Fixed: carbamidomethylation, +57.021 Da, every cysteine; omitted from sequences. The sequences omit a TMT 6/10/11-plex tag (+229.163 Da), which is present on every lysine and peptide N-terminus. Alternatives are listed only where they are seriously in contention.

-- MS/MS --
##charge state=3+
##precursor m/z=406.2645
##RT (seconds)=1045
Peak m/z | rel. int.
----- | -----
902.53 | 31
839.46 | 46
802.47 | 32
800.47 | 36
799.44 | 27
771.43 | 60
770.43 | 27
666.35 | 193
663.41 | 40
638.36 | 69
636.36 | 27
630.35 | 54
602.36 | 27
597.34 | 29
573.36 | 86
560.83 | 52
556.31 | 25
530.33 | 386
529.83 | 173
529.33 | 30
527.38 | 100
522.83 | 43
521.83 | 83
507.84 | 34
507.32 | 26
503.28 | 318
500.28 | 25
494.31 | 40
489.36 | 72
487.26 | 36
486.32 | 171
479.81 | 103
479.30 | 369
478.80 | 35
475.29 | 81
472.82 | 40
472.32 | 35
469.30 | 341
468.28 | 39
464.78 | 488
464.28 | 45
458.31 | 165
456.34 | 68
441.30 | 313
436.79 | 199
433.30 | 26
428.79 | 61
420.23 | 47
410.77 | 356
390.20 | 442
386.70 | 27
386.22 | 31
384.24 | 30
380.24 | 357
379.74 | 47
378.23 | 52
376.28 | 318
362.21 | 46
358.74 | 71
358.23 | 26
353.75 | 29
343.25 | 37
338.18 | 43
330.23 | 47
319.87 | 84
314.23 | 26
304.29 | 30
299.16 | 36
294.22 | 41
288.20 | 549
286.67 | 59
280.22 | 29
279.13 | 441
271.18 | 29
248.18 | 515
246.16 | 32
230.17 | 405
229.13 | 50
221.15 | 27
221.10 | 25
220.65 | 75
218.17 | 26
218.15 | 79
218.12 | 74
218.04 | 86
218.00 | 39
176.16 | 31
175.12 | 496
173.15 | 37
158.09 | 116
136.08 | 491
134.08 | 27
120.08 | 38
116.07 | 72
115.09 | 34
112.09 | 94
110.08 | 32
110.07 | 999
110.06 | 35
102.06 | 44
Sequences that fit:
#1 KGDIVAR [very likely, 90%]
Modifications: only the fixed ones | Elemental formula: C48[13C]8H99N13[15N]2O14 | Monoisotopic mass: 1215.7705 Da | Mass error: +1.0 ppm | Backbone bonds with an ion: 5 of 6 | Residues whose order the peaks leave open: G2-D3
Annotation:
immonium R-17	112.09
y1-17	158.09
y1	175.12
y2-17	229.13
cleaved tag	230.17
y2	246.16
b1^2+	294.22
b3^2+	380.24
b4^2+	436.79
y4	458.31
b5^2+	486.32
b6^2+	521.83
y5-17	556.31
y6	630.35

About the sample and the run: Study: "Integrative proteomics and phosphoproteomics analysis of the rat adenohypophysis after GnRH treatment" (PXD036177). This one is from Rattus norvegicus. Recorded for this sample: material: adenohypophysis; multiplexed conditions: negative control and GnRH (gonadorelin) treated. Digestion: trypsin. Instrument: Q Exactive HF; fragmentation: HCD.